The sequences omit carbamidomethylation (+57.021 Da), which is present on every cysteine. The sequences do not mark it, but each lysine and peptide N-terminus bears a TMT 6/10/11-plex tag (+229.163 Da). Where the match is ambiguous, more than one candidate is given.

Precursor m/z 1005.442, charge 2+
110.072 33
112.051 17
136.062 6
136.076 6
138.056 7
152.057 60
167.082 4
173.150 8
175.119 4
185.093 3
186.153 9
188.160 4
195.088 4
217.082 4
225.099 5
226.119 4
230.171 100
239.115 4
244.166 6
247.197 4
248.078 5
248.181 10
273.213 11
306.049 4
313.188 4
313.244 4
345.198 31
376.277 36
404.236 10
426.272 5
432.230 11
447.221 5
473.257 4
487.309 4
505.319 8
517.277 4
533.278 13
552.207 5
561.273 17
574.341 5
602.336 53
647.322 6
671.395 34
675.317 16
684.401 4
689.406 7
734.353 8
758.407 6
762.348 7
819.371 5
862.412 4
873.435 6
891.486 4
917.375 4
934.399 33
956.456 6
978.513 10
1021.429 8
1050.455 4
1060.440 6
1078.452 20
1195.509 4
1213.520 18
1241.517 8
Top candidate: DSENSGDSGYPS[+79.9663]EK (99%)
Mods: phosphorylation on S12
Calculated mass: 2008.8669 Da
Explained intensity: 57%
Cleavages seen: 12 of 13
Source protein: Eukaryotic elongation factor 2 kinase (Eef2k, O08796)
Organism: Mus musculus
Precursor neutral mass: 2008.869 Da
Residues whose order the peaks leave open: P11-S12
Fragment ions: 376.277 -> y1, 505.319 -> y2, 345.198 -> b1, 432.230 -> b2, 561.273 -> b3, 675.317 -> b4, 762.348 -> b5, 819.371 -> b6, 934.399 -> b7, 1021.429 -> b8, 1078.452 -> b9, 1241.517 -> b10, 487.309 -> y2-H2O, 574.341 -> y3-H3PO4, 671.395 -> y4-H3PO4, 891.486 -> y6-H3PO4, 978.513 -> y7-H3PO4, 917.375 -> b7-NH3, 1060.440 -> b9-H2O, 404.236 -> a2, 533.278 -> a3, 647.322 -> a4, 734.353 -> a5, 1050.455 -> a9, 1213.520 -> a10, 956.456 -> parent-H3PO4^2, 136.076 -> Y immonium, 230.171 -> whole tag

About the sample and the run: Sample species: Mus musculus. The sample: strain: C57BL/6J; material: pancreatic islets.